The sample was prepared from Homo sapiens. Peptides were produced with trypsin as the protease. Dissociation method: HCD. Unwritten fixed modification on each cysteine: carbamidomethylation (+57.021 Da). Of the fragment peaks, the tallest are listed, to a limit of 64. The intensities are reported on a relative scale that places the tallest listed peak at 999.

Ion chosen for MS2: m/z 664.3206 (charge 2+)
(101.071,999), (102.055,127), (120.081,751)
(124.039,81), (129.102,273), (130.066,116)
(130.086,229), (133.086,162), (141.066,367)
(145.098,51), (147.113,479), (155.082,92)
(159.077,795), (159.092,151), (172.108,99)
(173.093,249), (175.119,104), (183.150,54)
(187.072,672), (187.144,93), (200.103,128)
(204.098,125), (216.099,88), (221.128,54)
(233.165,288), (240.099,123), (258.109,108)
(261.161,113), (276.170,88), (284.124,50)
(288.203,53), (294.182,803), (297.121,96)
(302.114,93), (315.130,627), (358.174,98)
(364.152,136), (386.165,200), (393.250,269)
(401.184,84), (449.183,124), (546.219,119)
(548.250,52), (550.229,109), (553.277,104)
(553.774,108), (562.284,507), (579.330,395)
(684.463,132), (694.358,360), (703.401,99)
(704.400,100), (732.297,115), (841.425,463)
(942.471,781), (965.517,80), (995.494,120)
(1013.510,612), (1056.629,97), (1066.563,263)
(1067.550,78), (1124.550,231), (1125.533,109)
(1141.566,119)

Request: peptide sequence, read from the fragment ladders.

A neutral mass of 1326.627 Da follows from the precursor at m/z 664.3206 with charge 2+.

y-ion ladder, read starting at the C-terminus, from H2O plus a proton (19.018):
y1 147.113: +128.095 = K
y2 294.182: +147.069 = F
y3 393.250: +99.068 = V
y4 579.330: +186.080 = W
y5 694.358: +115.028 = D
y6 841.425: +147.067 = F
y7 942.471: +101.046 = T
y8 1013.510: +71.039 = A
y9 1141.566: +128.056 = Q
Spacing between the final y ion and MH+: 186.07 = a gap consistent with W, or A + D, or E + G

b-ion series, N-terminus onward, starting at 1.007 (a proton):
b 187.072: +186.065 = a gap consistent with W, or A + D, or E + G
b 315.130: +128.058 = Q
b 386.165: +71.035 = A

Putting the steps together: {186.065}QATFDWVFK. This is not a full sequence.

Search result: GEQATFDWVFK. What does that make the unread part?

GE accounts for the 186.065 gap (calc. 186.064).
Whole peptide: calculated 1326.624 Da, measured 1326.627.

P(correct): 99%
What each peak is:
101.071	Imm-Q
102.055	Imm-E
120.081	Imm-F
129.102	y1-H2O
130.086	y1-NH3
145.098	int(AT-CO)
147.113	y1
155.082	int(AT-H2O)
159.077	a2
159.092	Imm-W
172.108	int(QA-CO)
173.093	int(AT)
187.072	b2
200.103	int(QA)
240.099	int(EQ-H2O)
258.109	int(EQ)
276.170	y2-H2O
294.182	y2
297.121	b3-H2O
302.114	int(DW)
315.130	b3
358.174	a4
364.152	int(TFD)
386.165	b4
393.250	y3
401.184	int(DWV)
449.183	int(FDW)
548.250	int(FDWV)
550.229	int(TFDW)
562.284	y9-H2O++
579.330	y4
694.358	y5
841.425	y6
942.471	y7
995.494	y8-H2O
1013.510	y8
1124.550	y9-NH3
1141.566	y9